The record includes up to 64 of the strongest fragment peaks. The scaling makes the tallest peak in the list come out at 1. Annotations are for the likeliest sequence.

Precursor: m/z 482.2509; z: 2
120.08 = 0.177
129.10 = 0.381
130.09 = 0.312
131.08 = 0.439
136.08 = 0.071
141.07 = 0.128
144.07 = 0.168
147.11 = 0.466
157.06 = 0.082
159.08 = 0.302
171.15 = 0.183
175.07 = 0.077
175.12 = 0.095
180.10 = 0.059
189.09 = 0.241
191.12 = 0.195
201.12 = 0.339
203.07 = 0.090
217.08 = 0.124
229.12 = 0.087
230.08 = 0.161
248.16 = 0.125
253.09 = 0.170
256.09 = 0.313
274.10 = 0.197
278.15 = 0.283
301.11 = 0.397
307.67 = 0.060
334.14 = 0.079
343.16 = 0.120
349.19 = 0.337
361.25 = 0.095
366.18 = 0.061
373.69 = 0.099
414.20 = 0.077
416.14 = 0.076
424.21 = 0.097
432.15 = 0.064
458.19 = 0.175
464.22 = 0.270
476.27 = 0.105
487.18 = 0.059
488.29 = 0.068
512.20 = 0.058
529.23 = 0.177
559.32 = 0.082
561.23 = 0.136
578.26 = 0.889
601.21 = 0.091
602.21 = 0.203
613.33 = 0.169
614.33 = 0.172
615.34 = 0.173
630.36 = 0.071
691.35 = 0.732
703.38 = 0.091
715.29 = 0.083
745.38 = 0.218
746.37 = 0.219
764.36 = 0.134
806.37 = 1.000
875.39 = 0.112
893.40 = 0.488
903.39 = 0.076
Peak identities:
immonium F 120.08
y_1-H2O 129.10
y_1-NH3 130.09
y_1 147.11
a_2 191.12
y_2-NH3 201.12
b_3 334.14
y_5 488.29
y_6 559.32
y_7-NH3 613.33
y_7 630.36
y_8 745.38
Interpretation: AFDAAAAQAK
Confidence: 99%
Other possibilities: none
Modified residues: none
Molecular formula: C42H66N12O14
Monoisotopic mass: 962.4821 Da
Error: +5.3 ppm
Bond coverage: 5 of 9
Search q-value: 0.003
Termini: one end was not made by the enzyme
Order taken from the database: A1-F2, A6-A9

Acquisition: Source species: Moorella thermoacetica ATCC 39073. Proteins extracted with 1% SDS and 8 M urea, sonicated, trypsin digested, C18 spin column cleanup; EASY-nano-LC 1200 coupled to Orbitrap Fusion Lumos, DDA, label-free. Sample conditions: strain: ATCC 39073. The protease used was trypsin. Instrument: Orbitrap Fusion Lumos; fragmentation: HCD.